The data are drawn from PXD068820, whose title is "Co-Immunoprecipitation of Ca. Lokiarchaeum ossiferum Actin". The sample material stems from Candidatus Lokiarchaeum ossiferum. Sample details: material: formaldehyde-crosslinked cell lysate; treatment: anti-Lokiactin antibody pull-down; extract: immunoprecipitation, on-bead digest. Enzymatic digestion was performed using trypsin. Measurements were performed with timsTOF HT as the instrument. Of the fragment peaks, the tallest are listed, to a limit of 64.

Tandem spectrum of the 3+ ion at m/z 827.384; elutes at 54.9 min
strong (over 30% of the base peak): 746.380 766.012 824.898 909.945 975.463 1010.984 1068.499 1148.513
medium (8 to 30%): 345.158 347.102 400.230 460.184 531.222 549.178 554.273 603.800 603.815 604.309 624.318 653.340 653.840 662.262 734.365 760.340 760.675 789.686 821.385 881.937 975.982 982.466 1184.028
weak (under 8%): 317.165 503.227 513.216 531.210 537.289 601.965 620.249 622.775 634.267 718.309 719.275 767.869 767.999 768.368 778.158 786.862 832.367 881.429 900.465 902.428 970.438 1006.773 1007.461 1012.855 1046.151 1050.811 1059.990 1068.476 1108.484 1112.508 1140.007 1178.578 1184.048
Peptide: IAC(+57.02)DAMGINEDIYNYLSHPQR
Probability correct: 0.99
Other candidates: n/a
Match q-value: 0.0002
From protein: Glutamate dehydrogenase (NEF87_004432, A0ABY6HZ48)
Position in protein: 17-37
Taxon: Candidatus Lokiarchaeum
Neutral mass: 2479.130 Da
Order not shown by the fragments: E10-N14, Y15-L16, P19-R21
Peak assignments:
y_3 400.230
y_4 537.289
y_5 624.318
y_7 900.465
y_12^2 767.869
y_13^2 824.898
y_14^2 881.429
y_15^2 909.945
y_16^2 975.463
y_17^2 1010.984
y_18^2 1068.499
y_19^2 1148.513
y_19^3 766.012
y_20^2 1184.028
y_20^3 789.686
b_3 345.158
b_4 460.184
b_5 531.222
b_6 662.262
b_7 719.275
b_8 832.367
y_18-NH3^2 1059.990
y_19-NH3^2 1140.007
b_5-H2O 513.216
a_3 317.165
a_5 503.227
a_6 634.267
prec-H2O^3 821.385
internal-AC(+57.02)D 347.102
y_12^2 iso1 768.368